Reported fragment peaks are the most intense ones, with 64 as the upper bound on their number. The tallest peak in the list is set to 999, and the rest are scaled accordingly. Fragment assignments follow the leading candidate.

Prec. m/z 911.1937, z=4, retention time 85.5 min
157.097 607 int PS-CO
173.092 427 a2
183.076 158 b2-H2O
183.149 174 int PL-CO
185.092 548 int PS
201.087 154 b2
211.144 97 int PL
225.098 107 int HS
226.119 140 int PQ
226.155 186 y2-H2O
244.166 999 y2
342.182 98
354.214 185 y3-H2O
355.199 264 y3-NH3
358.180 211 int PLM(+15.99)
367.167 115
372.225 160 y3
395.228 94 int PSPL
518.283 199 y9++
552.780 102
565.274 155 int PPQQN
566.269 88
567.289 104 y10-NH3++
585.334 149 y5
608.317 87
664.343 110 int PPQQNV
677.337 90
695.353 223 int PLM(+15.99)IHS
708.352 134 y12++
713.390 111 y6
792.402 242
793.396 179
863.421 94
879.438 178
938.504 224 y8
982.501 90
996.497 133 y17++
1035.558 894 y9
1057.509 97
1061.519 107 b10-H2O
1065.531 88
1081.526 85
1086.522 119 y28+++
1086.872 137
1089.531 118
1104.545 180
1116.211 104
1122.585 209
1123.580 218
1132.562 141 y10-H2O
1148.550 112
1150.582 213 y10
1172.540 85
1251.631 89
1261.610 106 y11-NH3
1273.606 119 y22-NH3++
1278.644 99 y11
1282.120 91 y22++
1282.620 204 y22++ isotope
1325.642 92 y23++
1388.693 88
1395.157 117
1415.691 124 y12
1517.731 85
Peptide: EAPSPLM(+15.99)IHSPQMSQFQSLTHQS(+27.99)PPQQNVQPK [0.40]; alternatively something unlisted [0.60]
Precursor neutral mass: 3640.746 Da

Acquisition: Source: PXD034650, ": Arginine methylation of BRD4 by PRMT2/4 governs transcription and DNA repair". Sample organism: Homo sapiens. Sample details: strain: HEK293T; material: Myc-BRD4 immunoprecipitate gel band; genotype: overexpression of Myc-BRD4. The sample was digested using trypsin. MS instrument: Orbitrap Fusion Lumos | fragmentation: HCD.